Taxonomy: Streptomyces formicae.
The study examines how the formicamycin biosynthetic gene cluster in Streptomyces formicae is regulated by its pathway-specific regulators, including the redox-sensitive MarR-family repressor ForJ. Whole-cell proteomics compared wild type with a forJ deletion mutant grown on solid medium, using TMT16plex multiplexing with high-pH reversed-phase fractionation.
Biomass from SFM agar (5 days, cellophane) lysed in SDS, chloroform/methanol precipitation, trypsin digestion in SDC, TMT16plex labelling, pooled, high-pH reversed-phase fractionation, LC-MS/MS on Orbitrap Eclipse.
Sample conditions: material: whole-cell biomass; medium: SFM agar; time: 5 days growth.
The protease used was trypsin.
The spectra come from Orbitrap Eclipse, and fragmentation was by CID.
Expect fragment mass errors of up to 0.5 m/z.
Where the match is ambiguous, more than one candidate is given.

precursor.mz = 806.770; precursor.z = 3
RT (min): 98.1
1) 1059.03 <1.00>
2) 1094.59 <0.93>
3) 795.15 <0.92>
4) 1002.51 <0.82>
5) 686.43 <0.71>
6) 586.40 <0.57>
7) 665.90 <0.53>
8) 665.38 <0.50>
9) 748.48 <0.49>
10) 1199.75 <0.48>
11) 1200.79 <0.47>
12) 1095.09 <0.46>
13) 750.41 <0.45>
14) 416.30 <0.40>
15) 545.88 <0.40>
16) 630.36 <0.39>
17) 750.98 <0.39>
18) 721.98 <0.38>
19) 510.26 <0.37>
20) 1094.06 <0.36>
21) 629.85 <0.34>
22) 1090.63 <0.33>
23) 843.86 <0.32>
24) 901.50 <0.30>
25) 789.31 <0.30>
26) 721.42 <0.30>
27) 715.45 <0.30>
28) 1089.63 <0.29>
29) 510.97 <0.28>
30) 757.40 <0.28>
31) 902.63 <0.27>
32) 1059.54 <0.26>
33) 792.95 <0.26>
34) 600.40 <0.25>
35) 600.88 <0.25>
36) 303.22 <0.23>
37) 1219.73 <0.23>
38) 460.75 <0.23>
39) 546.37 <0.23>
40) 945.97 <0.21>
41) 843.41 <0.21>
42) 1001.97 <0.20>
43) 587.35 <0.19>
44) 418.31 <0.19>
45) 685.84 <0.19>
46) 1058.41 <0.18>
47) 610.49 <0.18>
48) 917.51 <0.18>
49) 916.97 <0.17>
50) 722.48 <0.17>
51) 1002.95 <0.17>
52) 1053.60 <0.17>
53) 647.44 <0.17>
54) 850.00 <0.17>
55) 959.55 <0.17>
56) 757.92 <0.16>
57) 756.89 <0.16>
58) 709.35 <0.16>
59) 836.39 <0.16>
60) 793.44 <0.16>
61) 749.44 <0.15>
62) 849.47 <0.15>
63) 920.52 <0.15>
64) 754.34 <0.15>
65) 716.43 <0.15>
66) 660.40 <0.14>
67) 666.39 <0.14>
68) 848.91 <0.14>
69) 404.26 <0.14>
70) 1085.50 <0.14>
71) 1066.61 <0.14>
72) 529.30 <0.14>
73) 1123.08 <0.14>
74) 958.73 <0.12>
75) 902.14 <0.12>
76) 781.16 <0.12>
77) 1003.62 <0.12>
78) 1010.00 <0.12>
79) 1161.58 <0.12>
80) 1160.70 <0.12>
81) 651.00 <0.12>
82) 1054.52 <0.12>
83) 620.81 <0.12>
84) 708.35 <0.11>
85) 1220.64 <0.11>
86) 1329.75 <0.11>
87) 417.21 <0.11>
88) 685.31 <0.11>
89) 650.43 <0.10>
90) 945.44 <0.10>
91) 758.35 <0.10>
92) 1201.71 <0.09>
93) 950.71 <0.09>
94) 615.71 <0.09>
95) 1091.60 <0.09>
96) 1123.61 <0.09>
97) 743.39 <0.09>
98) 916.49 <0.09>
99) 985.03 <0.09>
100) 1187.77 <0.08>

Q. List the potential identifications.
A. [+304.2071]-IGATTPLGGDAASTWEGLLAGR (very high, 99%)

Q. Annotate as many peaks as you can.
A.
  303.22 y3
  416.30 y4
  529.30 y5
  586.40 y6
  715.45 y7
  901.50 y8
  1002.51 y9
  1089.63 y10
  1160.70 y11
  418.31 b1
  546.37 b3
  647.44 b4
  748.48 b5
  1187.77 b10
  629.85 b11²⁺
  1329.75 b12
  665.38 b12²⁺
  916.97 b16²⁺
  945.44 b17²⁺
  1001.97 b18²⁺
  1059.03 b19²⁺
  1094.06 b20²⁺
  750.41 b14-H2O²⁺
  417.21 y4 M+1
  587.35 y6 M+1
  716.43 y7 M+1
  749.44 b5 M+1